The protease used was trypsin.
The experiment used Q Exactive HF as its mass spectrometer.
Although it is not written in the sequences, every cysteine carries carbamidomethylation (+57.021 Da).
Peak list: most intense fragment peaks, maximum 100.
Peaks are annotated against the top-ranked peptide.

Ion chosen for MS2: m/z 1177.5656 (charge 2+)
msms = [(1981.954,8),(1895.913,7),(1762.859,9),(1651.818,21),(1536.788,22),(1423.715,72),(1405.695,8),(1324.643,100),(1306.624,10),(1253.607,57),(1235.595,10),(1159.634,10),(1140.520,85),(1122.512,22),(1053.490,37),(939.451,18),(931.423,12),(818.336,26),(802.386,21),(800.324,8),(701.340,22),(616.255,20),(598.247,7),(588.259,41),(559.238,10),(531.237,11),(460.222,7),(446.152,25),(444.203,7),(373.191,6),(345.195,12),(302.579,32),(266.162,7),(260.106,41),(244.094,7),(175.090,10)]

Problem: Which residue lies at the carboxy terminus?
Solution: K = lysine.

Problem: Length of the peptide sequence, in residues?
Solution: 23 residues.

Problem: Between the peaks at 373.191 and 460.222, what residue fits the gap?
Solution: Observed difference: 87.031. Matching residue: serine (S). Residue mass: 87.032.

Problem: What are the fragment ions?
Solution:
444.203  y3 +CHK
531.237  y4 +S
588.259  y5 +G
701.340  y6 +L
802.386  y7 +T
939.451  y8 +H
1053.490  y10 +GG
1140.520  y11 +S
1253.607  y12 +L
1324.643  y13 +A
1423.715  y14 +V
1536.788  y15 +I
1651.818  y16 +D
1981.954  y19 +SDQ
260.106  b3 +AMG
373.191  b4 +L
460.222  b5 +S
818.336  b8 +DQD
931.423  b9 +I
266.162  y2-H2O
1122.512  y11-H2O
1235.595  y12-H2O
1306.624  y13-H2O
1405.695  y14-H2O
1762.859  y17-NH3
800.324  b8-H2O
175.090  a2
345.195  a4
244.094  internal DQ
446.152  internal SDQD

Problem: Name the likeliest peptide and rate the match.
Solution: AMGLSDQDIVALSGGHTLGSCHK, almost certain, 99%

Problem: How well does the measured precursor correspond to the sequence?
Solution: Against the calculated m/z of 1177.5650, the error is +0.5 ppm.